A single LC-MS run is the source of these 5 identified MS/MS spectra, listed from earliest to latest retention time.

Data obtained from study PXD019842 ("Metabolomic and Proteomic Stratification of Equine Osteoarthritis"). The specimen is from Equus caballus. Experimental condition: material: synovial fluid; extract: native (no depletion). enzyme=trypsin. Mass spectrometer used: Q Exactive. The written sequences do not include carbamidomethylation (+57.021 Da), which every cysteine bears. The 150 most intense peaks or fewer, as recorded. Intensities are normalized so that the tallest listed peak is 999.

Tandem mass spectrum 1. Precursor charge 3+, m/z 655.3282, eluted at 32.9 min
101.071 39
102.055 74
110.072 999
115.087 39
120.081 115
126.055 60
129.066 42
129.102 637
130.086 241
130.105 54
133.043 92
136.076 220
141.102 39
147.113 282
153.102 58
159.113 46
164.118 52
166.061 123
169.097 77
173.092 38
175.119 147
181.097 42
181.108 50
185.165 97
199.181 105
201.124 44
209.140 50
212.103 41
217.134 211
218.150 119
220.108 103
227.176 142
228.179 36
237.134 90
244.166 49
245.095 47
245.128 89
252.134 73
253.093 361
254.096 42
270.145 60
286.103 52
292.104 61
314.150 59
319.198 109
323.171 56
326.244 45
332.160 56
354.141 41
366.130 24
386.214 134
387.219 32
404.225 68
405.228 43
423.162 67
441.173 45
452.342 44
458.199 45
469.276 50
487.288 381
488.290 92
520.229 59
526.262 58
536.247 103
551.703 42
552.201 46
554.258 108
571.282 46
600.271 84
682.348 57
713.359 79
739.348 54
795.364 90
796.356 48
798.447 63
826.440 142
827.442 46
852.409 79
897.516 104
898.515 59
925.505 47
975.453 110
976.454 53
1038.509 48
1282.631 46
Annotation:
147.113	y(1)
218.150	y(2)
319.198	y(3)
487.288	y(5)
852.409	y(8)
1038.509	y(10)
1282.631	y(12)
253.093	b(2)
354.141	b(3)
441.173	b(4)
554.258	b(5)
682.348	b(6)
739.348	b(13)++
129.102	y(1)-H2O
130.086	y(1)-NH3
201.124	y(2)-NH3
469.276	y(5)-H2O
423.162	b(4)-H2O
536.247	b(5)-H2O
526.262	a(5)
141.102	int(PA-CO)
169.097	int(PA)
173.092	int(AT)
217.134	int(PF-CO)
245.128	int(PF)
252.134	int(PAT-H2O)
270.145	int(PAT)
314.150	int(PFS-H2O)
332.160	int(PFS)
366.130	int(SYD)
110.072	imm. H
120.081	imm. F
136.076	imm. Y
130.105	y(1)-H2O isotope
254.096	b(2) isotope
488.290	y(5) isotope
Best candidate: HDTSLKPFSVSYDPATAK
Certainty: 99%
Other candidates: n/a
Precursor mass error: -3.0 ppm; Share of listed intensity explained: 61%; Bonds covered: 11 of 17; Precursor neutral mass: 1962.963 Da

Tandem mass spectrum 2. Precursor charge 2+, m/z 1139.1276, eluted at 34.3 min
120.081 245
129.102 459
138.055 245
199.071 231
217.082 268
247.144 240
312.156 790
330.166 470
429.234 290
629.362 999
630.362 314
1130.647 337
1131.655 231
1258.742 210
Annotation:
629.362	y(6)
1130.647	y(10)
1258.742	y(11)
217.082	b(2)
330.166	b(3)
429.234	b(4)
129.102	y(1)-H2O
199.071	b(2)-H2O
312.156	b(3)-H2O
247.144	int(VF)
120.081	imm. F
630.362	y(6) isotope
1131.655	y(10) isotope
Best candidate: ESLVFVQTDKPIYKPGQTVK
Certainty: 90%
Other candidates: n/a
Precursor mass error: -0.4 ppm; Share of listed intensity explained: 95%; Bonds covered: 6 of 19; Precursor neutral mass: 2276.241 Da

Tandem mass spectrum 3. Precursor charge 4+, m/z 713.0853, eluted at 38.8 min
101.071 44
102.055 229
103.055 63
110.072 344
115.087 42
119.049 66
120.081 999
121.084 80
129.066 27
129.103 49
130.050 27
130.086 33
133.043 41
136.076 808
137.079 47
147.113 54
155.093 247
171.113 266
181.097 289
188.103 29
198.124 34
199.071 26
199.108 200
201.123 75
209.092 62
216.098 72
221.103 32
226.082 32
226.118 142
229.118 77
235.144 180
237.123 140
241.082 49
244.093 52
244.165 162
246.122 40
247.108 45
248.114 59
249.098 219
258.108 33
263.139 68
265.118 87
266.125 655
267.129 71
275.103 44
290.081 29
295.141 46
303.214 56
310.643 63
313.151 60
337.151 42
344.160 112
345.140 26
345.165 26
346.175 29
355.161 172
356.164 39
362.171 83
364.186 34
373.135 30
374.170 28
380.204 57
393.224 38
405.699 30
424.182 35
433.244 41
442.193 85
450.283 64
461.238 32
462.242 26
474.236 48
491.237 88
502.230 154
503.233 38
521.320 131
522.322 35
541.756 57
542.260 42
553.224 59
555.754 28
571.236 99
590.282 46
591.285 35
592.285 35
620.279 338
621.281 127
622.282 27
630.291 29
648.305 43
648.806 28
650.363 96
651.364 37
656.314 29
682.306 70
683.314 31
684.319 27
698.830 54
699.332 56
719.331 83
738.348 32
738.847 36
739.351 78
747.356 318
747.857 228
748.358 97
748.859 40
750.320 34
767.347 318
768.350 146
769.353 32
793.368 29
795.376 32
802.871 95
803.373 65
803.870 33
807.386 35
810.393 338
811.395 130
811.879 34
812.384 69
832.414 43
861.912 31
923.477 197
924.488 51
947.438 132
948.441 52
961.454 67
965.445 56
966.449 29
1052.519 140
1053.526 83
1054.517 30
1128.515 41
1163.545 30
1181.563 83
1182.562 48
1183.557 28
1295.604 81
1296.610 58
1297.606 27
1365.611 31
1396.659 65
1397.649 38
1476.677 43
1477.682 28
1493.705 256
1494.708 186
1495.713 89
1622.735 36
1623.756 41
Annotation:
147.113	y(1)
303.214	y(2)
450.283	y(3)
521.320	y(4)
650.363	y(5)
810.393	y(6)
405.699	y(6)++
923.477	y(7)
1052.519	y(8)
1181.563	y(9)
1295.604	y(10)
648.305	y(10)++
1396.659	y(11)
698.830	y(11)++
1493.705	y(12)
747.356	y(12)++
1622.735	y(13)
811.879	y(13)++
266.125	b(2)
491.237	b(4)
246.122	b(4)++
620.279	b(5)
310.643	b(5)++
767.347	b(6)
965.445	b(8)
1128.515	b(9)
129.103	y(1)-H2O
130.086	y(1)-NH3
793.368	y(6)-NH3
1163.545	y(9)-H2O
1476.677	y(12)-NH3
738.348	y(12)-H2O++
738.847	y(12)-NH3++
802.871	y(13)-H2O++
248.114	b(2)-H2O
249.098	b(2)-NH3
750.320	b(6)-NH3
947.438	b(8)-H2O
555.754	b(9)-H2O++
592.285	a(5)
739.351	a(6)
171.113	int(PT-CO)
181.097	int(PT-H2O)
188.103	int(TN-CO)
198.124	int(QP-CO)
199.108	int(PT)
201.123	int(VE-CO)
216.098	int(TN)
226.082	int(NE-H2O)
226.118	int(QP)
229.118	int(VE)
235.144	int(YV-CO)
237.123	int(TY-CO)
244.093	int(NE)
247.108	int(TY-H2O)
258.108	int(QE)
263.139	int(YV)
265.118	int(TY)
290.081	int(CE)
295.141	int(PTN-H2O)
313.151	int(PTN)
337.151	int(PQE-H2O)
344.160	int(PTY-H2O)
345.140	int(TNE)
346.175	int(FPT)
355.161	int(PQE)
362.171	int(PTY)
364.186	int(TYV)
373.135	int(NEE)
374.170	int(EFP)
442.193	int(EPTN)
461.238	int(PTYV)
502.230	int(PQEF)
571.236	int(PTNEE)
590.282	int(PTYVE)
684.319	int(PTNEEI)
101.071	imm. Q
102.055	imm. E
110.072	imm. H
120.081	imm. F
133.043	imm. C(cam)
136.076	imm. Y
121.084	imm. F isotope
137.079	imm. Y isotope
267.129	b(2) isotope
345.165	int(PTY-H2O) isotope
356.164	int(PQE) isotope
503.233	int(PQEF) isotope
522.322	y(4) isotope
591.285	int(PTYVE) isotope
621.281	b(5) isotope
622.282	b(5) 2nd isotope
648.806	y(10)++ isotope
651.364	y(5) isotope
699.332	y(11)++ isotope
747.857	y(12)++ isotope
748.358	y(12)++ 2nd isotope
748.859	y(12)++ 3rd isotope
768.350	b(6) isotope
769.353	b(6) 2nd isotope
803.373	y(13)-H2O++ isotope
803.870	y(13)-H2O++ 2nd isotope
811.395	y(6) isotope
924.488	y(7) isotope
948.441	b(8)-H2O isotope
966.449	b(8) isotope
1053.526	y(8) isotope
1182.562	y(9) isotope
1183.557	y(9) 2nd isotope
1296.610	y(10) isotope
1297.606	y(10) 2nd isotope
1477.682	y(12)-NH3 isotope
1494.708	y(12) isotope
1495.713	y(12) 2nd isotope
Best candidate: HQPQEFPTYVEPTNEEICEAFRK
Certainty: 99%
Other candidates: n/a
Precursor mass error: -0.2 ppm; Share of listed intensity explained: 86%; Bonds covered: 19 of 22; Precursor neutral mass: 2848.312 Da

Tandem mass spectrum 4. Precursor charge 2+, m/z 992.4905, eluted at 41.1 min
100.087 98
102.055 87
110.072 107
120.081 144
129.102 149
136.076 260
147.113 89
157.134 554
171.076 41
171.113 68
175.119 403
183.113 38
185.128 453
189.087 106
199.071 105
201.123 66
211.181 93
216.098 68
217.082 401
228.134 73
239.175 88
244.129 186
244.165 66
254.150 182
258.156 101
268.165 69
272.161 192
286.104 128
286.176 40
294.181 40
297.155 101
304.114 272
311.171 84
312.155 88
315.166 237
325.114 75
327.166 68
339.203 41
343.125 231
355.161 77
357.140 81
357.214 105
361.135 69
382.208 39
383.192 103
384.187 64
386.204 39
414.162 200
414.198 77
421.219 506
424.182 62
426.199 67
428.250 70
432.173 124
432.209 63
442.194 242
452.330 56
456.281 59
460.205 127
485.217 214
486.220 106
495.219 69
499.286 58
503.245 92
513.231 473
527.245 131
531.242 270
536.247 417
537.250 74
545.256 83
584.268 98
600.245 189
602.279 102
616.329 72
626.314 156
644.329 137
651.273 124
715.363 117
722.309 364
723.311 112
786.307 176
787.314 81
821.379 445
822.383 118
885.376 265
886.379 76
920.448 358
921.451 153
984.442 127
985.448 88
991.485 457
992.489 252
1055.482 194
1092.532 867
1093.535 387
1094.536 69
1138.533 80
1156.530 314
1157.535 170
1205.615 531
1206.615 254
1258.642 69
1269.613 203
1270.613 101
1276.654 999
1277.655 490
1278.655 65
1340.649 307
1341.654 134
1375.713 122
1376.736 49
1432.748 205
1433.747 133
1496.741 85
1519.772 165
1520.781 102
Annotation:
175.119	y(1)
485.217	y(3)
600.245	y(4)
786.307	y(6)
885.376	y(7)
984.442	y(8)
1055.482	y(9)
1156.530	y(10)
1269.613	y(11)
1340.649	y(12)
1496.741	y(14)
185.128	b(2)
272.161	b(3)
545.256	b(6)
644.329	b(7)
715.363	b(8)
258.156	y(2)-CH4SO
421.219	y(3)-CH4SO
536.247	y(4)-CH4SO
651.273	y(5)-CH4SO
722.309	y(6)-CH4SO
821.379	y(7)-CH4SO
920.448	y(8)-CH4SO
991.485	y(9)-CH4SO
1092.532	y(10)-CH4SO
1205.615	y(11)-CH4SO
1276.654	y(12)-CH4SO
1375.713	y(13)-CH4SO
1432.748	y(14)-CH4SO
1519.772	y(15)-CH4SO
254.150	b(3)-H2O
383.192	b(4)-H2O
527.245	b(6)-H2O
626.314	b(7)-H2O
157.134	a(2)
244.165	a(3)
616.329	a(7)
992.489	prec++
228.134	int(GVA)
244.129	int(SGV)
268.165	int(ALT-H2O)
286.104	int(SES-H2O)
286.176	int(ALT)
304.114	int(SES)
315.166	int(SGVA)
357.214	int(ALTA)
361.135	int(SESG)
102.055	imm. E
136.076	imm. Y
486.220	y(3) isotope
537.250	y(4)-CH4SO isotope
723.311	y(6)-CH4SO isotope
787.314	y(6) isotope
822.383	y(7)-CH4SO isotope
886.379	y(7) isotope
921.451	y(8)-CH4SO isotope
985.448	y(8) isotope
1093.535	y(10)-CH4SO isotope
1094.536	y(10)-CH4SO 2nd isotope
1157.535	y(10) isotope
1206.615	y(11)-CH4SO isotope
1270.613	y(11) isotope
1277.655	y(12)-CH4SO isotope
1278.655	y(12)-CH4SO 2nd isotope
1341.654	y(12) isotope
1433.747	y(14)-CH4SO isotope
1520.781	y(15)-CH4SO isotope
Best candidate: AISESGVALTAVVADDYM[Oxidation]R
Certainty: 99%
Other candidates: n/a
Precursor mass error: +2.3 ppm; Share of listed intensity explained: 74%; Bonds covered: 14 of 18; Precursor neutral mass: 1982.966 Da

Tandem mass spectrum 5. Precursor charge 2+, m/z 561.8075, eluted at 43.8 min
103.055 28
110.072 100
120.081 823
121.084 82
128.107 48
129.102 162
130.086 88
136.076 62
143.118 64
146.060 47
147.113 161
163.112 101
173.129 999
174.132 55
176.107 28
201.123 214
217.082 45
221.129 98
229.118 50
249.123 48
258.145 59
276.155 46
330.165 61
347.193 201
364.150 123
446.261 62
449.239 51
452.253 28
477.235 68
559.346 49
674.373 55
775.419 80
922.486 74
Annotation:
147.113	y(1)
276.155	y(2)
347.193	y(3)
446.261	y(4)
559.346	y(5)
674.373	y(6)
775.419	y(7)
922.486	y(8)
201.123	b(2)
449.239	b(4)
129.102	y(1)-H2O
130.086	y(1)-NH3
258.145	y(2)-H2O
330.165	y(3)-NH3
173.129	a(2)
217.082	int(TD)
221.129	int(FT-CO)
229.118	int(DL)
249.123	int(FT)
364.150	int(FTD)
477.235	int(LFTD)
120.081	imm. F
121.084	imm. F isotope
174.132	a(2) isotope
Best candidate: SLFTDLVAEK
Certainty: 99%
Other candidates: n/a
Precursor mass error: +3.2 ppm; Share of listed intensity explained: 88%; Bonds covered: 8 of 9; Precursor neutral mass: 1121.600 Da